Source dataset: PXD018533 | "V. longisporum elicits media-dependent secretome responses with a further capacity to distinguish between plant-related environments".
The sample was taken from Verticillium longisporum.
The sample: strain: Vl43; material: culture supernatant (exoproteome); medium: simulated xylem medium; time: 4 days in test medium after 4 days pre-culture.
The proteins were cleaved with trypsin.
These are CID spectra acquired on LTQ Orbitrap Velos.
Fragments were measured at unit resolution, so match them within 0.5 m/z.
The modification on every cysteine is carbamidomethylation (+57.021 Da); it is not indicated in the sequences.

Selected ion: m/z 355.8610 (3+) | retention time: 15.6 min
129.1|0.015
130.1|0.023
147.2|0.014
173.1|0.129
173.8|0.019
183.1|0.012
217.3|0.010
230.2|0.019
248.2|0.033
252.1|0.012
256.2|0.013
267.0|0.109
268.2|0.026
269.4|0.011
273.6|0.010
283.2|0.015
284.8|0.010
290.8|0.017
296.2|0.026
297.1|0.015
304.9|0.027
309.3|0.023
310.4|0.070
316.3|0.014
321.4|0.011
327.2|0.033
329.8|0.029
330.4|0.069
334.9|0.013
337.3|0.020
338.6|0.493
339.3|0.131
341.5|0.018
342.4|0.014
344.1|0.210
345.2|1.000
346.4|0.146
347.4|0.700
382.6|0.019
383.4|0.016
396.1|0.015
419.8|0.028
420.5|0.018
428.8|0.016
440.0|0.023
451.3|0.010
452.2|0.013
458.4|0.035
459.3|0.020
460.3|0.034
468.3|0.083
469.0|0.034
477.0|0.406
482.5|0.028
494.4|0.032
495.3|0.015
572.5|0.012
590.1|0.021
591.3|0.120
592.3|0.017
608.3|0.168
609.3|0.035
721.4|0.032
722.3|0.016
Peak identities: 248.2 y2, 345.2 y3, 173.1 y3²⁺, 458.4 y4, 419.8 y7²⁺, 477.0 y8²⁺, 608.3 b5, 721.4 b6, 460.3 b8²⁺, 130.1 y1-NH3, 327.2 y3-H2O, 591.3 b5-NH3, 592.3 b5-NH3+i, 609.3 b5+i, 722.3 b6+i
Peptide matches: {"LNHENLPTK": "99%"}
Formula: C46H76N14O15
Monoisotopic mass: 1064.5615 Da
Mass error: -0.3 ppm
Intensity explained: 44%
Bond coverage: 6 of 8
Measured neutral mass: 1064.561 Da
Order taken from the database: H3-N5